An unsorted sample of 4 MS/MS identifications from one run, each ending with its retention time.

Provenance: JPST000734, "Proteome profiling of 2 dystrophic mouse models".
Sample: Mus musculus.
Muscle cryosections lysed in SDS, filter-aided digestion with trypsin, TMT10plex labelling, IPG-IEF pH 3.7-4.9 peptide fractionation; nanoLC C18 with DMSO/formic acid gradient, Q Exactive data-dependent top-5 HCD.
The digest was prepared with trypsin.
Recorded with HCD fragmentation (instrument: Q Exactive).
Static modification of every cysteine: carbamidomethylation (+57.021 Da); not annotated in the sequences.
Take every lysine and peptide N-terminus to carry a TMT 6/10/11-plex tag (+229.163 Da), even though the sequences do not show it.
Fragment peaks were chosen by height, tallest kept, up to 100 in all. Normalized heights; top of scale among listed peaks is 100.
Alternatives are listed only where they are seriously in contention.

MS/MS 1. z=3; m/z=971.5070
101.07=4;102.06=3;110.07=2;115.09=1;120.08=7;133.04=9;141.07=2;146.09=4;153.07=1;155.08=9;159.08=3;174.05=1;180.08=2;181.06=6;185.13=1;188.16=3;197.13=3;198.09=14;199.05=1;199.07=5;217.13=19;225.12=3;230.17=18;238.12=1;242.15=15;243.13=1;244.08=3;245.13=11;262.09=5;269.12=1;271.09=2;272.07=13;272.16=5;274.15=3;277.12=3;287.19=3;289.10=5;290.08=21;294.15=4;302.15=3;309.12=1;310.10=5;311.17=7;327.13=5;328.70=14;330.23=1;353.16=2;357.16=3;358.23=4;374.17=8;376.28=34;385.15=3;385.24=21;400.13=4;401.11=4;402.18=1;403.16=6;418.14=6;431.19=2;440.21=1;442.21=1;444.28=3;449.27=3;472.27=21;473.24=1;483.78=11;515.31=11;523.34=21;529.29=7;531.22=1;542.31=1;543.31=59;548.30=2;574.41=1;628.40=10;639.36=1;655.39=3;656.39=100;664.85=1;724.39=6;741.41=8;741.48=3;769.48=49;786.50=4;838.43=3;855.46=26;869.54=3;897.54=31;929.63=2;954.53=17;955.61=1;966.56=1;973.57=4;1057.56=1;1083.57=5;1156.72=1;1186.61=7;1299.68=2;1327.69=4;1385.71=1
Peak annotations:
376.28: y1 +K
523.34: y2 +F
741.41: y3 +W[Dioxidation]
855.46: y4 +N
954.53: y5 +V
1083.57: y6 +E
1327.69: y8 +PF
287.19: b1 +G
358.23: b2 +A
472.27: b3 +N
543.31: b4 +A
656.39: b5 +L
769.48: b6 +L
897.54: b7 +Q
1057.56: b8 +C
1186.61: b9 +E
1299.68: b10 +I
724.39: y3-NH3
838.43: y4-NH3
639.36: b5-NH3
330.23: a2
444.28: a3
515.31: a4
628.40: a5
741.48: a6
869.54: a7
141.07: internal GT-H2O
155.08: internal GP
159.08: internal GT
185.13: internal AL
217.13: internal PF-CO
225.12: internal EI-H2O
242.15: internal LQ
243.13: internal EI
245.13: internal PF
262.09: internal CE-CO
272.07: internal CE-H2O
277.12: internal FE
289.10: internal QC
290.08: internal CE
302.15: internal GPF
374.17: internal PFE
385.15: internal CEI-H2O
400.13: internal QCE-H2O
402.18: internal LQC
403.16: internal CEI
418.14: internal QCE
431.19: internal GPFE
473.24: internal PFEV
531.22: internal LQCE
101.07: Q immonium
102.06: E immonium
120.08: F immonium
133.04: C(cam) immonium
230.17: cleaved tag
Top hit: GANALLQCEIAGTGPFEVNW[Dioxidation]FK
P(correct): 0.90
Recorded at 58.9 min

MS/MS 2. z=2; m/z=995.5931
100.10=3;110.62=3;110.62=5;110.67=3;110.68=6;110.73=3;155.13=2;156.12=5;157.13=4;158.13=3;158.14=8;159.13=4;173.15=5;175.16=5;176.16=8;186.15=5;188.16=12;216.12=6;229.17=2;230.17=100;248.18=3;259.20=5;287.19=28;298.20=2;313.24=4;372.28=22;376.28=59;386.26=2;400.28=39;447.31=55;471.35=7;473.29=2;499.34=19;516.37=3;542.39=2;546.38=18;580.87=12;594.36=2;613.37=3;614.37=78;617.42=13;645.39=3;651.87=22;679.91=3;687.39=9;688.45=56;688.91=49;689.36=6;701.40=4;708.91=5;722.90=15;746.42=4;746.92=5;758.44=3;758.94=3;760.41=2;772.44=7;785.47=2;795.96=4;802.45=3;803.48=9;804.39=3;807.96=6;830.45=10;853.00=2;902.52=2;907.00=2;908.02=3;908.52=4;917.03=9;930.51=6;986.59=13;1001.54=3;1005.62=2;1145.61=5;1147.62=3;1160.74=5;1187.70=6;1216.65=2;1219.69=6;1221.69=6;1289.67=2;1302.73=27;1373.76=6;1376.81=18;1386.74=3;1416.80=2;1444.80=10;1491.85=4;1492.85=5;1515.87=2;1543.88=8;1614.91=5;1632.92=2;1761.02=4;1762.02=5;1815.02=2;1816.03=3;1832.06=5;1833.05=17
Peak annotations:
376.28: y1 +K
447.31: y2 +A
546.38: y3 +V
617.42: y4 +A
688.45: y5 +A
803.48: y6 +D
1160.74: y7 +K
580.87: y7 2+
645.39: y8 2+ +E
1376.81: y9 +S
688.91: y9 2+
1491.85: y10 +D
746.42: y10 2+
795.96: y11 2+ +V
287.19: b1 +G
400.28: b2 +L
499.34: b3 +V
614.37: b4 +D
701.40: b5 +S
830.45: b6 +E
1187.70: b7 +K
594.36: b7 2+
1302.73: b8 +D
651.87: b8 2+
1373.76: b9 +A
687.39: b9 2+
1444.80: b10 +A
722.90: b10 2+
1543.88: b11 +V
772.44: b11 2+
1614.91: b12 +A
807.96: b12 2+
785.47: y6-H2O
679.91: y9-H2O 2+
259.20: a1
372.28: a2
471.35: a3
802.45: a6
1416.80: a10
1515.87: a11
986.59: parent-H2O 2+
473.29: internal KD
689.36: internal DSEK
230.17: cleaved tag
746.92: y10 2+ M+1
1492.85: y10 M+1
Top hit: GLVDSEKDAAVAK
P(correct): 0.99
Recorded at 36.1 min

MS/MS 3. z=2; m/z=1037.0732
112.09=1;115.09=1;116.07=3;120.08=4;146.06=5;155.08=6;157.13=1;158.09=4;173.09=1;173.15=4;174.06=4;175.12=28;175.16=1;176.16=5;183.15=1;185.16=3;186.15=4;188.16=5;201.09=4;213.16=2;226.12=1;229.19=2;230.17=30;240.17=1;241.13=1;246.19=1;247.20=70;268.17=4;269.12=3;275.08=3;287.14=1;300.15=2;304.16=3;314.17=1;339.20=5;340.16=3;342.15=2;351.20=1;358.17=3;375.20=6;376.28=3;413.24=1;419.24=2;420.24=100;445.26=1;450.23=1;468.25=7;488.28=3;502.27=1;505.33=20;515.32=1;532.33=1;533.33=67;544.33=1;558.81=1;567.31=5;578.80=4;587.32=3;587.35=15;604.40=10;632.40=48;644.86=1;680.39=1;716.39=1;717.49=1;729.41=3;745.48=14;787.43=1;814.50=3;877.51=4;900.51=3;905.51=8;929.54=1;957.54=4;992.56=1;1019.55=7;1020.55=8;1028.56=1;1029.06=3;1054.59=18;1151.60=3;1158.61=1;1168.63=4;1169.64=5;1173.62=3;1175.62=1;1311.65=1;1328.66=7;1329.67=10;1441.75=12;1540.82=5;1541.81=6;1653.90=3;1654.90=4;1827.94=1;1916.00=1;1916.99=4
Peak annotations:
175.12: y1 +R
304.16: y2 +E
375.20: y3 +A
488.28: y4 +I
587.35: y5 +V
716.39: y6 +E
787.43: y7 +A
900.51: y8 +L
957.54: y9 +G
1054.59: y10 +P
1168.63: y11 +N
1328.66: y12 +C
1441.75: y13 +L
1540.82: y14 +V
1653.90: y15 +L
420.24: b1 +W[Trp->Kynurenin]
533.33: b2 +L
632.40: b3 +V
745.48: b4 +L
905.51: b5 +C
1019.55: b6 +N
1173.62: b8 +PG
158.09: y1-NH3
287.14: y2-NH3
358.17: y3-NH3
1151.60: y11-NH3
1311.65: y12-NH3
515.32: b2-H2O
505.33: a2
604.40: a3
717.49: a4
877.51: a5
1028.56: parent-NH3 2+
155.08: internal PG
173.09: internal AE-CO
185.16: internal LV-CO
201.09: internal AE
213.16: internal LV
268.17: internal PGL
269.12: internal NPG
275.08: internal CN
300.15: internal AEV
314.17: internal LAE
339.20: internal PGLA
413.24: internal LAEV
468.25: internal PGLAE
567.31: internal PGLAEV
112.09: R-NH3 immonium
230.17: cleaved tag
1020.55: b6 M+1
1169.64: y11 M+1
1329.67: y12 M+1
1541.81: y14 M+1
1654.90: y15 M+1
Top hit: W[Trp->Kynurenin]LVLCNPGLAEVIAER
P(correct): 0.90
Recorded at 59.0 min

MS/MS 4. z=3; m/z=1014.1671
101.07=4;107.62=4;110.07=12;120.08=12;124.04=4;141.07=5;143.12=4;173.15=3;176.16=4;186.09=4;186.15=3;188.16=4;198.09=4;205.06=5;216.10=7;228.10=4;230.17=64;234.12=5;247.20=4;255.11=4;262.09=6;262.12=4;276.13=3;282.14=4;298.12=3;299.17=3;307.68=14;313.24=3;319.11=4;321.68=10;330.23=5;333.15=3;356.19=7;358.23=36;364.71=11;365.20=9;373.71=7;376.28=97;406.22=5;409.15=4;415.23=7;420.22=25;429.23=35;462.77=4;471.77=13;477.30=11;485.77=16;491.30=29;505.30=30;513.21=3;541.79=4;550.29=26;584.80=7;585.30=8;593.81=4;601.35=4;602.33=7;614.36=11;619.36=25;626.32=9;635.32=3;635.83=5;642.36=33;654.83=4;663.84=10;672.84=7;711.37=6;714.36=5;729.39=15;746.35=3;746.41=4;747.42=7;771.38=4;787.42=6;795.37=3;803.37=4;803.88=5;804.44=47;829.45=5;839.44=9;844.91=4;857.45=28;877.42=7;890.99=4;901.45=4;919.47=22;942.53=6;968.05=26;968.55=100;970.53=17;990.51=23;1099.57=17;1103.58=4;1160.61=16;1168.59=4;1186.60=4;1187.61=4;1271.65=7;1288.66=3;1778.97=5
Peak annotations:
376.28: y1 +K
491.30: y2 +D
619.36: y3 +Q
747.42: y4 +Q
804.44: y5 +G
919.47: y6 +N[Deamidated]
990.51: y7 +A
1103.58: y8 +L
1160.61: y9 +G
1288.66: y10 +Q
877.42: y14 2+
358.23: b1 +Q
505.30: b2 +F
642.36: b3 +H
321.68: b3 2+
729.39: b4 +S
365.20: b4 2+
857.45: b5 +Q
429.23: b5 2+
970.53: b6 +I
485.77: b6 2+
1099.57: b7 +E
550.29: b7 2+
1186.60: b8 +S
593.81: b8 2+
672.84: b10 2+ +TG
746.35: b11 2+ +M[Oxidation]
803.37: b12 2+ +N
601.35: y3-H2O
602.33: y3-NH3
787.42: y5-NH3
901.45: y6-H2O
1271.65: y10-NH3
711.37: b4-H2O
356.19: b4-H2O 2+
839.44: b5-H2O
420.22: b5-H2O 2+
1168.59: b8-H2O
584.80: b8-H2O 2+
635.32: b9-H2O 2+
663.84: b10-H2O 2+
330.23: a1
477.30: a2
614.36: a3
829.45: a5
942.53: a6
186.09: internal QG
198.09: internal SQ-H2O
205.06: internal GM[Oxidation]
216.10: internal SQ
234.12: internal NF-CO
262.09: internal M[Oxidation]N
262.12: internal NF
276.13: internal FQ
299.17: internal QGL
319.11: internal GM[Oxidation]N
333.15: internal FQG
409.15: internal M[Oxidation]NF
101.07: Q immonium
110.07: H immonium
120.08: F immonium
230.17: cleaved tag
585.30: b8-H2O 2+ M+1
803.88: b12 2+ M+1
1187.61: b8 M+1
Top hit: QFHSQIESTGM[Oxidation]NFQGLAN[Deamidated]GQQDK
P(correct): 0.99
Recorded at 39.3 min